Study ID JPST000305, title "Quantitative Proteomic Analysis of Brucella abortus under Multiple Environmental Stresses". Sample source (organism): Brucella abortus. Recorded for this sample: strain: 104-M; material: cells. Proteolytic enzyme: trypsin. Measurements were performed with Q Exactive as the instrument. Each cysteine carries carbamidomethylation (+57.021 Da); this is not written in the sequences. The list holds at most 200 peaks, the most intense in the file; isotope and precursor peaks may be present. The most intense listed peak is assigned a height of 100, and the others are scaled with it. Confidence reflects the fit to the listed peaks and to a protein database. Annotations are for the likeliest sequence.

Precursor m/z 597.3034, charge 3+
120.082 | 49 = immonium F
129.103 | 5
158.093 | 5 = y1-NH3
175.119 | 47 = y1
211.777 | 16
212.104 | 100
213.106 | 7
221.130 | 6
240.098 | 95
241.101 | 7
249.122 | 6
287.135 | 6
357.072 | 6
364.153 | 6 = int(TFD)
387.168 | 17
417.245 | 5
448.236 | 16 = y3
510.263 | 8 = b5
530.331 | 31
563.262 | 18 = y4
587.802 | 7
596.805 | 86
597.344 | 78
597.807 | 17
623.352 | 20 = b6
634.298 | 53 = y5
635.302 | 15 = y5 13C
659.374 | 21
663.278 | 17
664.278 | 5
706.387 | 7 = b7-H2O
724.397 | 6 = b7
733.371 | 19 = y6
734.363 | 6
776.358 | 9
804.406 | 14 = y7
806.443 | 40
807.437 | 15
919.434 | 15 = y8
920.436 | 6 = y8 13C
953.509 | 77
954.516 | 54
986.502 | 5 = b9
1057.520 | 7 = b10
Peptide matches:
1. HASTLLTFDAVADCIR (0.99)
Mods: only the fixed ones; Formula: C77H124N22O25S; Error: +3.1 ppm; Matched intensity: 30%; Cleavages seen: 10 of 15; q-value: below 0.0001; Taxon: Brucella abortus; Precursor neutral mass: 1788.888 Da; Residues the ladder does not order: H1-L5, C14-I15